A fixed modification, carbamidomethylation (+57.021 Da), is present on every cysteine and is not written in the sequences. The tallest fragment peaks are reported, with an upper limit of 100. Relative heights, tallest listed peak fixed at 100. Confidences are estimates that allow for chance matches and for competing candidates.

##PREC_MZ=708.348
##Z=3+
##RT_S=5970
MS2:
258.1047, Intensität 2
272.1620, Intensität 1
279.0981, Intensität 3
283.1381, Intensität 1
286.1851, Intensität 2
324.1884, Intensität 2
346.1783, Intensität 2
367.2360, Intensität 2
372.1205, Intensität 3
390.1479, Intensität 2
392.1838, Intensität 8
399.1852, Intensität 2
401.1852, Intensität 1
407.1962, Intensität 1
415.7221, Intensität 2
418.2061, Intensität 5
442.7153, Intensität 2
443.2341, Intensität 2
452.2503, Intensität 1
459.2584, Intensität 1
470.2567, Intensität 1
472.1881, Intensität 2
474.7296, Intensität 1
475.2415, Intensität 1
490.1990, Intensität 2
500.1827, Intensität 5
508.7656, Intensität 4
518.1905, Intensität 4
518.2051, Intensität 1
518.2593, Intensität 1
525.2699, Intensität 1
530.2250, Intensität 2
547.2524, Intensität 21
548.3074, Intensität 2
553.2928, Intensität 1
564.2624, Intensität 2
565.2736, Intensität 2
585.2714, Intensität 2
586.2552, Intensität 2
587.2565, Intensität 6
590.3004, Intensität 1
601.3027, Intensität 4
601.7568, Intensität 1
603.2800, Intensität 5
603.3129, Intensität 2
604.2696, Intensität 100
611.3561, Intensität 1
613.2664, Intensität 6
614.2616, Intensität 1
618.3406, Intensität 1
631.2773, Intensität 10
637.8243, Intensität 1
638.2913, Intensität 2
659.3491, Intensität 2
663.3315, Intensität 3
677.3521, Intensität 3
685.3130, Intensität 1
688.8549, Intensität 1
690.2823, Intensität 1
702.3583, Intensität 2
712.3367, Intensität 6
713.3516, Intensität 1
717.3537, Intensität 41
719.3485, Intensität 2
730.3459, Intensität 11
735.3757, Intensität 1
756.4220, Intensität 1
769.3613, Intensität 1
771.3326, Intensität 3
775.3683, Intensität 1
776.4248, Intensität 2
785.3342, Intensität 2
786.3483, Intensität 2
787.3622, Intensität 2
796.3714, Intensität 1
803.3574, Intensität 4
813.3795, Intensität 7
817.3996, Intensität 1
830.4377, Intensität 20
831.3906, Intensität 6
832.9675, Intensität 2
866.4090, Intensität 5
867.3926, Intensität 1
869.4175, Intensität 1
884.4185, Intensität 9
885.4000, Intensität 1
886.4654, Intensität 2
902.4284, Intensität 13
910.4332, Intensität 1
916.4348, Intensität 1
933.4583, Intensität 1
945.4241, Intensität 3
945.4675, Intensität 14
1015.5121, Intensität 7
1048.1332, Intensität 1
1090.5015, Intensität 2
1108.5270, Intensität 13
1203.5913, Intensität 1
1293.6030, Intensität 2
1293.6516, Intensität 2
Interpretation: EMEQIVTAIYDLLGEENR
Estimated probability: 99%
PTMs: none; Chemical formula: C91H147N23O33S; Calculated monoisotopic mass: 2122.0252 Da; Backbone bonds with an ion: 12 of 17; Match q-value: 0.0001; Neutral mass: 2122.022 Da; Order not fixed by the main ion series: E1-Q4, E16-R18
Explained peaks:
mz,ion
604.2696,y5
717.3537,y6
547.2524,y4
830.4377,y7
945.4675,y8
1108.5270,y9
902.4284,b8
730.3459,b6
631.2773,b5
884.4185,b8-H2O
392.1838,int IYD
1015.5121,b9
813.3795,b7-H2O
712.3367,b6-H2O
831.3906,b7
613.2664,b5-H2O
500.1827,b4-H2O
603.2800,a5
418.2061,y3
518.1905,b4
372.1205,b3-H2O
279.0981,int YD
415.7221,y7 2+
586.2552,y5-H2O
530.2250,y4-NH3
1293.6030,b11
490.1990,a4
637.8243,y11-H2O 2+
272.1620,int VTA
885.4000,b8-NH3
1203.5913,y10-H2O

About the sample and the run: Sample origin: Adineta vaga. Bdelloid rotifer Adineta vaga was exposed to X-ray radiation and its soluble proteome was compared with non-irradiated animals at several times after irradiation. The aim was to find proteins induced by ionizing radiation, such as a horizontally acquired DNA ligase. Proteolysis: trypsin. Spectrometer: timsTOF Pro.